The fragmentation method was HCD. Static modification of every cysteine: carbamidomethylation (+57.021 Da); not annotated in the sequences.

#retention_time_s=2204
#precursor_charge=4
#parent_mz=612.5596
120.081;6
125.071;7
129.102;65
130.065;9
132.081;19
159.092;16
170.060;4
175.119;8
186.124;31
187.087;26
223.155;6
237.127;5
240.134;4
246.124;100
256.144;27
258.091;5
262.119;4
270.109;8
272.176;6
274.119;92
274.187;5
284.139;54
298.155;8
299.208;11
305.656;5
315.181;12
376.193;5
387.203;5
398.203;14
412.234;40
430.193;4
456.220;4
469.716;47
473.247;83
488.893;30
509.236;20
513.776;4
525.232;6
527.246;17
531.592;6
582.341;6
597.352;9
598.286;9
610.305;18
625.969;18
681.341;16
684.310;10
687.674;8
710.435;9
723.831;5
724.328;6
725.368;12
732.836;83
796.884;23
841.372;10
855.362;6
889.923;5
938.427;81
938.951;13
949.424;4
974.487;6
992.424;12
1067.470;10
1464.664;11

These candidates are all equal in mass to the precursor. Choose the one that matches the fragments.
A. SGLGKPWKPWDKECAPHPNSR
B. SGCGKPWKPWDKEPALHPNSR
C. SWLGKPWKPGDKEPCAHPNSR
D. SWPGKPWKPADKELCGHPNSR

Option: C; peptide: SWLGKPWKPGDKEPCAHPNSR.

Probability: 99%
Matched peaks: imm. W (159.09), y1+ (175.12), GK internal (186.12), y4++ (237.13), a2+ (246.12), PW-CO internal (256.14), PC internal (258.09), PGD internal (270.11), b2+ (274.12), PW internal (284.14), LGK internal (299.21), y5++ (305.66), WK internal (315.18), y3+ (376.19), b3+ (387.20), KPGD internal (398.20), KPW internal (412.23), GDKE internal (430.19), y4-NH3+ (456.22), y8++ (469.72), y4+ (473.25), y13+++ (488.89), y9-H2O++ (525.23), PGDKE internal (527.25), y14+++ (531.59), y10++ (598.29), y5+ (610.31), y16+++ (625.97), y6+ (681.34), y12++ (684.31), y18+++ (687.67), y13-H2O++ (723.83), y13-NH3++ (724.33), y19+++ (725.37), y13++ (732.84), y14++ (796.88), y7+ (841.37), y15++ (889.92), y8+ (938.43), y9+ (1067.47), y13+ (1464.66)